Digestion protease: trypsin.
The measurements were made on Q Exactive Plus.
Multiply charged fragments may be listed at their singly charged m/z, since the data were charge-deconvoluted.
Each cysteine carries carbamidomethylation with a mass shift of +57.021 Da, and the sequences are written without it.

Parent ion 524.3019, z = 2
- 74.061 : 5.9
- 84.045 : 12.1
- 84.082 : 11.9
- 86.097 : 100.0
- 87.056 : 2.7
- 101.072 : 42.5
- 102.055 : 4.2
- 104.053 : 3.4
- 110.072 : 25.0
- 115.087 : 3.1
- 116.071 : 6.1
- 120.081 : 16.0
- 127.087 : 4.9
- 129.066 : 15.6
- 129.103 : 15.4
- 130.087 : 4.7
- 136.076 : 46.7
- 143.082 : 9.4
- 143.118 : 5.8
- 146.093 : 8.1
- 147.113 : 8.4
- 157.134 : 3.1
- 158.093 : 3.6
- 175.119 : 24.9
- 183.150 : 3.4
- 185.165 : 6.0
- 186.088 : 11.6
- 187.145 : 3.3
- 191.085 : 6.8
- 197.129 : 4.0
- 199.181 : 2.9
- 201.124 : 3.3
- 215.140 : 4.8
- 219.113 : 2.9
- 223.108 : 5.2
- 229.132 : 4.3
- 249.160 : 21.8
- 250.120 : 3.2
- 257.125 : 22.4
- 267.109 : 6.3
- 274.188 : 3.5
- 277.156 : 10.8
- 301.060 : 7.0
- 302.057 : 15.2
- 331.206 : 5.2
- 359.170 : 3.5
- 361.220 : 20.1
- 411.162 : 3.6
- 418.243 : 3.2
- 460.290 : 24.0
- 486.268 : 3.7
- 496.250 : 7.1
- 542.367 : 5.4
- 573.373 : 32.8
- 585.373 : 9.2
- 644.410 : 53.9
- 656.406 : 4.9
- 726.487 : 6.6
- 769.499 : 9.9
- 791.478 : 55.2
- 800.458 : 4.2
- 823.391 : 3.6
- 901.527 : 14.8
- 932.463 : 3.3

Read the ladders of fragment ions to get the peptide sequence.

With a charge of 2+, the precursor at m/z 524.3019 amounts to 1046.589 Da as a neutral molecule.

y ions: C-terminus first, starting mass water plus a proton (19.018):
y1 175.119: +156.101 = R
y2 274.188: +99.069 = V
y3 361.220: +87.032 = S
y4 460.290: +99.070 = V
y5 573.373: +113.083 = L/I
y6 644.410: +71.037 = A
y7 791.478: +147.068 = F
Gap between the last y ion and the whole peptide (MH+): 256.12 = a mass that would fit Q + Q

b ladder from the N-terminus, baseline proton = 1.007:
b? 129.066: +128.059 = a gap that could be Q, or A + G
b? 257.125: +128.059 = Q

These steps get as far as [128.059]QFALVSVR, leaving the gaps open. Any L could be I.

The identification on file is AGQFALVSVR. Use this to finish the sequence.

128.059: AG, 128.059 by calculation
Whole peptide: calculated 1046.587 Da, measured 1046.589.

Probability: 99%
Matched peaks:
m/z 84.045: Imm-Q-NH3
m/z 86.097: Imm-L/I
m/z 101.072: a2
m/z 120.081: Imm-F
m/z 129.066: b2
m/z 158.093: y1-NH3
m/z 175.119: y1
m/z 186.088: int GQ
m/z 219.113: int FA
m/z 229.132: a3
m/z 257.125: b3
m/z 274.188: y2
m/z 361.220: y3
m/z 460.290: y4
m/z 573.373: y5
m/z 644.410: y6
m/z 791.478: y7
m/z 901.527: y8-H2O